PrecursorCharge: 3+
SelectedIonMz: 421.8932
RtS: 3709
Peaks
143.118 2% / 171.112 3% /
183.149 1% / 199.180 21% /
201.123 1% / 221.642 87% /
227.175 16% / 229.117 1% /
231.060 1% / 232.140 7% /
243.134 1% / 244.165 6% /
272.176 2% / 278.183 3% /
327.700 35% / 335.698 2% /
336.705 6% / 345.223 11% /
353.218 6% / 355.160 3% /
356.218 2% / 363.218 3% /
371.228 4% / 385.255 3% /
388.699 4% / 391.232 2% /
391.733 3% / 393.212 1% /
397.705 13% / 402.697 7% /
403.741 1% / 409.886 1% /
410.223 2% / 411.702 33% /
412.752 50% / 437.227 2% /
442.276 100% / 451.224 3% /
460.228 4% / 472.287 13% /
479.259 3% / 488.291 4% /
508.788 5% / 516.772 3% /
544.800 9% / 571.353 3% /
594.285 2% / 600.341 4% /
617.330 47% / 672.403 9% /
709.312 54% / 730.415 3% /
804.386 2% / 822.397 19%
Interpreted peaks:
y2 232.140
y3 345.223
y4 442.276
y4^2 221.642
y5^2 278.183
y6^2 335.698
y7^2 393.212
b4 479.259
b5 594.285
b6 709.312
b6^2 355.160
b7 822.397
b7^2 411.702
b8^2 460.228
b9^2 516.772
b7-H2O 804.386
b7-H2O^2 402.697
b8-H2O^2 451.224
int LG-CO 143.118
int LG 171.112
int Q[+0.9840]V-CO 201.123
int Q[+0.9840]V 229.117
int N[+0.9840]D 231.060
Rank 1: HQ[+0.9840]VIN[+0.9840]DLPLGR (0.95)
Error: -3.3 ppm; Backbone bonds with an ion: 6 of 10; Observed mass: 1262.658 Da

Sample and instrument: The peptides come from proteins digested with trypsin. Fragmentation by CID; spectra measured on LTQ Orbitrap Velos.